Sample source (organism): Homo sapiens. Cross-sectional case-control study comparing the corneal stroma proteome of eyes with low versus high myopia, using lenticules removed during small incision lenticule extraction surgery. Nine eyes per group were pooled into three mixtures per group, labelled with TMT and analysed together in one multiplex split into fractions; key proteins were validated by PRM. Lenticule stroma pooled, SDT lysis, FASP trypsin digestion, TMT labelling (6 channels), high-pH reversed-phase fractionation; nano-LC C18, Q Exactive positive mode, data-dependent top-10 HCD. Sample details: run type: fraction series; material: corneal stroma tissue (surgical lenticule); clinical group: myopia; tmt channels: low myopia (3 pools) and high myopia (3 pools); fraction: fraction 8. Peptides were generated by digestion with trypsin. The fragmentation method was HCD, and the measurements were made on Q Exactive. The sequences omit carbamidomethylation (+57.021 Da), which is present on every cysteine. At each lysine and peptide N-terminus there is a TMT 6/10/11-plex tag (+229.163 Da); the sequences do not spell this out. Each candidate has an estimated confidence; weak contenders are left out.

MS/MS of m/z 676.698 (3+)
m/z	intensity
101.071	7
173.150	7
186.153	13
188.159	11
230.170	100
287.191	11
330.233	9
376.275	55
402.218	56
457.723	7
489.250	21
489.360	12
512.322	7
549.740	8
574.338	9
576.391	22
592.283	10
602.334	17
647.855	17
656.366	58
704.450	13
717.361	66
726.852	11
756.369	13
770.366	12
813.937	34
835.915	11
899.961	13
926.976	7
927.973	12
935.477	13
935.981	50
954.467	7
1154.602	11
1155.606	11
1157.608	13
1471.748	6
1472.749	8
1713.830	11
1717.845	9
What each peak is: no assignments
Best hit: unassigned
Neutral mass: 2027.072 Da